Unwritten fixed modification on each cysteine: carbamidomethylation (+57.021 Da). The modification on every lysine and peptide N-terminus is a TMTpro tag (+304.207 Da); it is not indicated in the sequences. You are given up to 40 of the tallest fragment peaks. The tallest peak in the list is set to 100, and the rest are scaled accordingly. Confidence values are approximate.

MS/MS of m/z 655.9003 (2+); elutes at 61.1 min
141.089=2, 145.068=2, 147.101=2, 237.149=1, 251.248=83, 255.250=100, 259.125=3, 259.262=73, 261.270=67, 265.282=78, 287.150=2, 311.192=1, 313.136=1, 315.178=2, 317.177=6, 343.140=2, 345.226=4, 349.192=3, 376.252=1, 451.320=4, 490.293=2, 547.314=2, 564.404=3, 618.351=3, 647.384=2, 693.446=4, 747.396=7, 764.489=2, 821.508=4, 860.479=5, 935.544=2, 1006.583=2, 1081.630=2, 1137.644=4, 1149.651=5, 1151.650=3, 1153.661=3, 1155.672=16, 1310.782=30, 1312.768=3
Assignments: 451.320 -> y1 | 564.404 -> y2 | 693.446 -> y3 | 764.489 -> y4 | 821.508 -> y5 | 935.544 -> y6 | 376.252 -> b1 | 490.293 -> b2 | 547.314 -> b3 | 618.351 -> b4 | 747.396 -> b5 | 860.479 -> b6 | 647.384 -> precursor-NH3++
Best candidate: ANGAEIK 90%
PTMs: only the fixed ones; Precursor mass error: +0.7 ppm; Backbone bonds with an ion: 6 of 6; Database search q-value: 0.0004; Species: Cricetulus griseus

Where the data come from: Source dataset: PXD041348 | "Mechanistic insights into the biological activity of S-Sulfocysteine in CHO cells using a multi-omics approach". The analysed material came from Cricetulus griseus. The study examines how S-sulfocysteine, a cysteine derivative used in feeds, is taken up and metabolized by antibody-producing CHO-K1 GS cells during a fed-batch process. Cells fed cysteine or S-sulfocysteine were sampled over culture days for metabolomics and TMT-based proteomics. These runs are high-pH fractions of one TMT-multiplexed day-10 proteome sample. Conditions of this sample: run type: fraction series; strain: CHO-K1 GS; material: cells; extract: tryptic peptides, high pH reversed-phase fraction; fraction: fraction 2. Enzyme: trypsin. Spectra from timsTOF Pro.